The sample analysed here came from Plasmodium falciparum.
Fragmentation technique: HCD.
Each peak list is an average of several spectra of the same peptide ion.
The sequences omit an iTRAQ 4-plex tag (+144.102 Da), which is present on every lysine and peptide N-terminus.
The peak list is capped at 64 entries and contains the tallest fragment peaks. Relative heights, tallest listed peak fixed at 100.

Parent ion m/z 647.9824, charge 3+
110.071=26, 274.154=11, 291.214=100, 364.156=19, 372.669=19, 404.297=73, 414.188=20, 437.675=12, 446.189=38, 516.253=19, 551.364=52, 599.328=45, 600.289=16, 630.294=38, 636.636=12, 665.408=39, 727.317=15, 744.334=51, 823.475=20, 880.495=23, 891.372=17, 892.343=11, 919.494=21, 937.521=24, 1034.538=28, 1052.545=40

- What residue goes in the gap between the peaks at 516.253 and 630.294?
  With a residue mass of 114.043, asparagine (N) matches the gap of 114.041.

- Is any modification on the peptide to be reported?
  Yes. To report: oxidation on M6.

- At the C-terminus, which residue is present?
  Lysine (K)

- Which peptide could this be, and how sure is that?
  EQNNNM[+15.9949]NGGGTNFIK (prob. 99%)

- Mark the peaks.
  y1 at 291.21, y2 at 404.30, y3 at 551.36, b5 at 744.33, y4 at 665.41, b4 at 630.29, y9-NH3 at 1034.54, y8 at 937.52, y7 at 880.50, y6 at 823.48, b3 at 516.25, b6 at 891.37, b5-NH3 at 727.32, b1 at 274.15